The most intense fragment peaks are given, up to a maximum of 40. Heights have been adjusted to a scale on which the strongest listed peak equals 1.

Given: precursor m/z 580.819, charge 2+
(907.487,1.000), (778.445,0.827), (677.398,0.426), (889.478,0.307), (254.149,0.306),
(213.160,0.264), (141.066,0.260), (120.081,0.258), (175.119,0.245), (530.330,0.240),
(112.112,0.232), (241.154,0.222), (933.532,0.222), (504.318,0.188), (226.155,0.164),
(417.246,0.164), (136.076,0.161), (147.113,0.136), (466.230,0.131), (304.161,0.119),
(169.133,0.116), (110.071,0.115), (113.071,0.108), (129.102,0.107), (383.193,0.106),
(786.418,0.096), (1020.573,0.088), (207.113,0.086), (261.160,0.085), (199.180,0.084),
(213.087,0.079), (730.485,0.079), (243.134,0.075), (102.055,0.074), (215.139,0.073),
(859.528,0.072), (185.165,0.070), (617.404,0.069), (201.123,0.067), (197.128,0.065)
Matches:
1) (+26)-GGIETFLIER, fairly high, 90%
Modifications: an acetaldehyde adduct on the N-terminus; Intensity explained: 67%; Bond coverage: 8 of 9; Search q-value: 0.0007; Stretches of unproven order: G1-G2
Peaks accounted for: 102.055: E immonium, 113.071: a2, 120.081: F immonium, 141.066: b2, 175.119: y1, 215.139: int IE-CO, 226.155: a3, 243.134: int IE, 254.149: b3, 261.160: int FL, 304.161: y2, 383.193: b4, 417.246: y3, 466.230: b5-H2O, 530.330: y4, 677.398: y5, 778.445: y6, 889.478: y7-H2O, 907.487: y7, 1020.573: y8

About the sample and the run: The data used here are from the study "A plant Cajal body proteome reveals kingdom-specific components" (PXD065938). The sample under study is from Nicotiana benthamiana. Conditions of this sample: material: leaf nuclear fractions and isolated Cajal bodies; extract: fluorescence-activated sorted nuclei and particles, crosslink reversed; method: label-free, Orbitrap Exploris 480, top20 HCD; pooled peak list. Digested with trypsin. Multiply charged fragments may be listed at their singly charged m/z, since the data were charge-deconvoluted.